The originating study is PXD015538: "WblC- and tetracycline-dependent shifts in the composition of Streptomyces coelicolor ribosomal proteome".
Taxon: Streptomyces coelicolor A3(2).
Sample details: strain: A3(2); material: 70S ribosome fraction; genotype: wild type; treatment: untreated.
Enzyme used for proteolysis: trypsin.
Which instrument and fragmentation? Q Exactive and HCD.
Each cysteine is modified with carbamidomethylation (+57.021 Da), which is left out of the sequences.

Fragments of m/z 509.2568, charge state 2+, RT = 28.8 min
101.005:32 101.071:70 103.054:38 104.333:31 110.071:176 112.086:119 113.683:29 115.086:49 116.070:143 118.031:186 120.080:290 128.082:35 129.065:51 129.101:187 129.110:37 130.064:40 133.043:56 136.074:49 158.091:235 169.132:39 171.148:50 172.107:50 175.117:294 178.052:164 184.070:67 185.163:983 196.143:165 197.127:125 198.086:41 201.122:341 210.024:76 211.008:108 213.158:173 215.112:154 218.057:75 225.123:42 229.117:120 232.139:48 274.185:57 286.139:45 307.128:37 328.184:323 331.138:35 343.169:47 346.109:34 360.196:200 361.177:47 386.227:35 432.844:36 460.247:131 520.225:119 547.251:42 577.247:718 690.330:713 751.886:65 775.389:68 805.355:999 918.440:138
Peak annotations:
m/z 805.355: y8
m/z 185.163: a2
m/z 577.247: y6
m/z 690.330: y7
m/z 201.122: internal LD-CO
m/z 328.184: b3
m/z 175.117: y1
m/z 158.091: y1-NH3
m/z 360.196: y4
m/z 213.158: b2
m/z 215.112: y2-NH3
m/z 918.440: y9
m/z 229.117: internal LD
m/z 520.225: y5
m/z 112.086: imm R-NH3
m/z 218.057: internal GC
m/z 101.071: internal GA-CO
m/z 133.043: imm C(cam)
m/z 129.065: internal GA
m/z 232.139: y2
m/z 343.169: y4-NH3
m/z 286.139: internal DLG
m/z 331.138: internal LGC
Putative IDs:
  VLDLGCGAGR (firm, 99%)
Modifications: only the fixed ones; Calculated mass: 1016.5073 Da; Share of listed intensity explained: 68%; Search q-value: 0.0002; Precursor neutral mass: 1016.499 Da